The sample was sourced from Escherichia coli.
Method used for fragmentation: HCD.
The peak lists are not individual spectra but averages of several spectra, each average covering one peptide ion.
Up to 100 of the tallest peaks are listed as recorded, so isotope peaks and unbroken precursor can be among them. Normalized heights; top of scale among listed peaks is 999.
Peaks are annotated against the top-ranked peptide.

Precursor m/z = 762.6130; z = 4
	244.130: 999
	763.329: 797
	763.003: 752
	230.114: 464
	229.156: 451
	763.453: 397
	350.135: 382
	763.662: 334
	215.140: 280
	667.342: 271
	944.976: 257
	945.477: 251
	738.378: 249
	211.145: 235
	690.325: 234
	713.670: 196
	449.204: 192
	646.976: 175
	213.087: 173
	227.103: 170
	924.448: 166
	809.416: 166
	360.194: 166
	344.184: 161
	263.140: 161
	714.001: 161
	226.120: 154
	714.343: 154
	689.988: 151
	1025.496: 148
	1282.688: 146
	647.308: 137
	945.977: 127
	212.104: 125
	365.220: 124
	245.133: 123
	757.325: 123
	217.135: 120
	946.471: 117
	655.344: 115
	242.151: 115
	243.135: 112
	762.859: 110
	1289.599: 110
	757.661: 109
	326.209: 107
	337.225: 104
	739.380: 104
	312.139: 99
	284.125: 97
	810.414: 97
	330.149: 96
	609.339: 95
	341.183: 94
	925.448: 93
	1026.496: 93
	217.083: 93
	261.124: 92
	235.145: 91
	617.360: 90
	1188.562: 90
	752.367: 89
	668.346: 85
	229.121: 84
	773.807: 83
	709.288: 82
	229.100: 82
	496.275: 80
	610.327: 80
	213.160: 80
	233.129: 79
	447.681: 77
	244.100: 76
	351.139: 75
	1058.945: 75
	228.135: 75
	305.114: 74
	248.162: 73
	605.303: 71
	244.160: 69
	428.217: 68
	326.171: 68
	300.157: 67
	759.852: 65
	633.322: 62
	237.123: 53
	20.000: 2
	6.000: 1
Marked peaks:
y_2 +TK 248.162
y_4 +TF 496.275
y_5 +N 610.327
y_6 +G 667.342
y_7 +A 738.378
y_8 +A 809.416
y_9 +D 924.448
y_10 +T 1025.496
y_11 +Y 1188.562
y_12 +T 1289.599
b_3 +DAY 350.135
b_4 +V 449.204
b_6 +LA 633.322
internal PMT-H2O 312.139
internal PMT 330.149
internal PMTYTD 709.288
b_3 isotope 351.139
y_6 isotope 668.346
y_7 isotope 739.380
y_8 isotope 810.414
y_9 isotope 925.448
y_10 isotope 1026.496
Top hit: DAYVLAEGQNELQVPMTYTDAAGNTFTK, probability 90%
PTMs: none | Calculated mass: 3046.4230 Da | Bonds covered: 13 of 27